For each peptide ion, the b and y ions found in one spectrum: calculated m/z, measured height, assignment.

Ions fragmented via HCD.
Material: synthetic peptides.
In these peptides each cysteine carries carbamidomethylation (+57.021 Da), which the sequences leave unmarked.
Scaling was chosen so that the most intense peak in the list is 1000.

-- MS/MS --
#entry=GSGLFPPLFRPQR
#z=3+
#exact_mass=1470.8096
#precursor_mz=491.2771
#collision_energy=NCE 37
Peak m/z     RA           Ion
145.061      40           b2
175.119      100          y1
202.082      40           b3
315.166      20           b4
400.230      80           y3
408.746      20           y6++
457.272      360          y7++
505.798      1000         y8++
579.333      440          y9++
635.875      30           y10++
664.385      90           y11++
703.400      10           y5
816.484      20           y6
913.537      110          y7
1010.589     20           y8

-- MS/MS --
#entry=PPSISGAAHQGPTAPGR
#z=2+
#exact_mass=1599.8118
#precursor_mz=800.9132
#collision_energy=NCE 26
Peak m/z     RA           Ion
282.145      60           b3
329.193      320          y3
395.229      130          b4
400.230      30           y4
482.261      110          b5
598.331      80           y6
603.802      30           y13++
610.320      30           b7
655.352      230          y7
660.344      40           y14++
681.357      150          b8
703.860      440          y15++
752.387      1000         y16++
783.411      240          y8
818.416      210          b9
920.470      190          y9
946.474      170          b10
991.507      110          y10
1003.496     50           b11
1119.565     120          y12
1206.597     190          y13
1272.633     170          b14
1319.682     30           y14
1406.714     100          y15

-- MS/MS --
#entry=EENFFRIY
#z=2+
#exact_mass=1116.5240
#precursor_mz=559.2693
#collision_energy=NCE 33
Peak m/z     RA           Ion
182.081      230          y1
259.092      130          b2
295.165      60           y2
373.135      50           b3
373.205      30           y5++
451.266      490          y3
520.204      10           b4
598.335      1000         y4
745.403      490          y5
823.373      70           b6
859.446      720          y6
936.457      20           b7
988.489      60           y7

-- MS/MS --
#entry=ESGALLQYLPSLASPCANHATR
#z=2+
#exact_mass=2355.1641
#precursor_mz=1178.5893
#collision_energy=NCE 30
Peak m/z     RA           Ion
345.140      40           b4
458.225      120          b5
571.309      110          b6
699.367      50           b7
862.430      120          b8
926.426      120          y8
975.515      40           b9
1013.458     140          y9
1084.495     130          y10
1381.664     1000         y13
1494.748     200          y14
1657.812     120          y15
1785.870     30           y16

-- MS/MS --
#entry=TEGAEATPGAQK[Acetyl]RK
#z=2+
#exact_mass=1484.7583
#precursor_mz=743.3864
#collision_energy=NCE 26
Peak m/z     RA           Ion
231.098      80           b2
288.119      50           b3
303.214      10           y2
359.156      70           b4
413.748      40           y7++
464.272      40           y8++
488.199      70           b5
499.791      40           y9++
559.236      60           b6
564.312      90           y10++
599.831      60           y11++
601.378      40           y4
628.341      380          y12++
660.284      110          b7
670.334      10           b13++
672.415      10           y5
692.863      40           y13++
729.437      30           y6
826.489      1000         y7
927.537      260          y8
998.574      190          y9
1127.617     100          y10
1255.675     90           y12

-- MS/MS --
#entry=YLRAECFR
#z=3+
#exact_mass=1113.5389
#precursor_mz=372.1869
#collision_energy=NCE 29
Peak m/z     RA           Ion
175.119      60           y1
322.187      60           y2
419.703      270          y6++
476.245      1000         y7++
482.218      90           y3
611.261      20           y4
633.336      10           b5
682.298      100          y5

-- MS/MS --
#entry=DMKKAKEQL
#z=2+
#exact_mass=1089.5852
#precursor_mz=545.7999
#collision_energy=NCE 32
Peak m/z     RA           Ion
132.102      80           y1
247.075      80           b2
260.160      40           y2
416.223      60           b7++
422.766      550          y7++
480.253      420          b8++
488.286      700          y8++
503.265      90           b4
517.298      170          y4
574.302      130          b5
588.335      470          y5
702.397      70           b6
716.430      1000         y6
831.439      130          b7
844.525      380          y7

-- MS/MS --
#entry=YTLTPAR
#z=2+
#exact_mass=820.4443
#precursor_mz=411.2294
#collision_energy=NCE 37
Peak m/z     RA           Ion
175.119      825          y1
246.156      75           y2
265.118      125          b2
343.209      712          y3
444.257      600          y4
557.341      1000         y5
658.388      575          y6

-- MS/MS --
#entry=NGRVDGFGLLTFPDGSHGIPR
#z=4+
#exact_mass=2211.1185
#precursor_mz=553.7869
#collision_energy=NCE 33
Peak m/z     RA           Ion
175.119      30           y1
272.172      120          y2
290.172      40           y5++
312.495      20           y9+++
328.173      20           b3
361.517      10           y10+++
362.198      120          y7++
385.256      20           y3
402.193      30           b8++
419.712      70           y8++
442.277      110          y4
458.735      20           b9++
468.238      1000         y9++
541.773      290          y10++
542.268      190          b5
565.801      20           b11++
579.336      80           y5
592.296      90           y11++
599.290      70           b6
648.838      60           y12++
666.368      20           y6
723.390      120          y7
746.358      60           b7
803.379      480          b8
838.417      100          y8
916.464      300          b9
935.469      380          y9
1029.548     30           b10
1082.538     30           y10

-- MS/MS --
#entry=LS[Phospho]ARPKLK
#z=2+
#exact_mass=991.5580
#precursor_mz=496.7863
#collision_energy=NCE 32
Peak m/z     RA           Ion
147.113      1000         y1
260.197      340          y2
356.745      320          y6++
440.244      50           y7++
485.345      260          y4
641.446      60           y5
712.483      120          y6

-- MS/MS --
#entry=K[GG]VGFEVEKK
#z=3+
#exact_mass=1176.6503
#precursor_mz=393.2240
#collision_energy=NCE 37
Peak m/z     RA           Ion
147.113      980          y1
252.163      70           y4++
275.208      1000         y2
338.177      200          b5++
342.214      320          b2
390.219      130          y6++
399.235      360          b3
404.250      510          y3
418.729      100          y7++
503.319      670          y4
546.303      100          b4
632.361      470          y5
779.430      150          y6
836.451      330          y7
935.520      170          y8

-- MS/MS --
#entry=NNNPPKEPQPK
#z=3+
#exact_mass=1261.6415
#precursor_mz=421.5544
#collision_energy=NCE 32
Peak m/z     RA           Ion
147.113      80           y1
229.093      130          b2
235.142      140          y4++
244.166      720          y2
343.136      20           b3
363.711      90           y6++
372.224      10           y3
412.237      410          y7++
460.764      1000         y8++
469.277      560          y4
517.785      60           y9++
574.807      30           y10++
598.320      140          y5
726.414      70           y6
823.467      310          y7
920.520      110          y8

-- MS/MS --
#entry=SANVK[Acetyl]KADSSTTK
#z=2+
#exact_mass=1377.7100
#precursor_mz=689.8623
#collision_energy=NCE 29
Peak m/z     RA           Ion
147.113      290          y1
159.076      210          b2
248.160      360          y2
273.119      690          b3
349.208      130          y3
372.188      470          b4
436.240      100          y4
504.272      240          y9++
523.272      590          y5
542.293      370          b5
553.806      320          y10++
610.828      810          y11++
638.299      240          y6
646.346      150          y12++
709.336      840          y7
741.425      50           b7
837.431      880          y8
856.452      270          b8
1007.537     1000         y9
1106.605     170          y10
1131.564     90           b11
1220.648     50           y11